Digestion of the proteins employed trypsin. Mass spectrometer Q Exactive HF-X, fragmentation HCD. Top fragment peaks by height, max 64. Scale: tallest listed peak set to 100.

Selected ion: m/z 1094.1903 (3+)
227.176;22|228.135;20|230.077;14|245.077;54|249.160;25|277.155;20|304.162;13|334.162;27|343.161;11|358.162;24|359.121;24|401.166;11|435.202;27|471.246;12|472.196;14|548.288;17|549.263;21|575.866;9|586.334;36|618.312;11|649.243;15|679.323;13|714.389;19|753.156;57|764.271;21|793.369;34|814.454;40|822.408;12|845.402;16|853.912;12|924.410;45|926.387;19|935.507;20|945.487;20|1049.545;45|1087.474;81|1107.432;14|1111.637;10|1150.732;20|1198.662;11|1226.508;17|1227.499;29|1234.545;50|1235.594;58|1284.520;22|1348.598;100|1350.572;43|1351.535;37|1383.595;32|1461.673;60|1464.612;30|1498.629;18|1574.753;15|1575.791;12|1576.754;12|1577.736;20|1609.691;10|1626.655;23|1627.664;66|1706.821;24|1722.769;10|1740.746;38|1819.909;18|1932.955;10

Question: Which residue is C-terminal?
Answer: Arginine, i.e. R.

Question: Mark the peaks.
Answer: 304.162 y2 +ER, 435.202 y3 +M, 548.288 y4 +L, 679.323 y5 +M, 793.369 y6 +N, 924.410 y7 +M, 1087.474 y8 +Y, 1234.545 y9 +F, 1348.598 y10 +N, 1461.673 y11 +I, 1574.753 y12 +I, 822.408 b7, 935.507 b8 +L, 1049.545 b9 +N, 618.312 b10++ +W, 1706.821 b14, 853.912 b14++, 1819.909 b15 +I, 1932.955 b16 +I, 845.402 b14-NH3++, 227.176 int II, 228.135 int LN, 230.077 int ND, 245.077 int DE, 343.161 int LND, 358.162 int DEI, 359.121 int NDE, 471.246 int DEII

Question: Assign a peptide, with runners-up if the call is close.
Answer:
* DIQTLNHLNWLNDEIINFYMNMLMER (confidence 99%)

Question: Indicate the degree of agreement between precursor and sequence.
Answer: -0.7 ppm, based on a calculated m/z of 1094.1911.

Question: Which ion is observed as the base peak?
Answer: m/z 1348.598 is identified as y10, representing the last 10 residues (NFYMNMLMER), charge 1+.

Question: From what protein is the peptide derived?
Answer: Sentrin-specific protease 1 (Senp1, P59110), residues 452 to 477.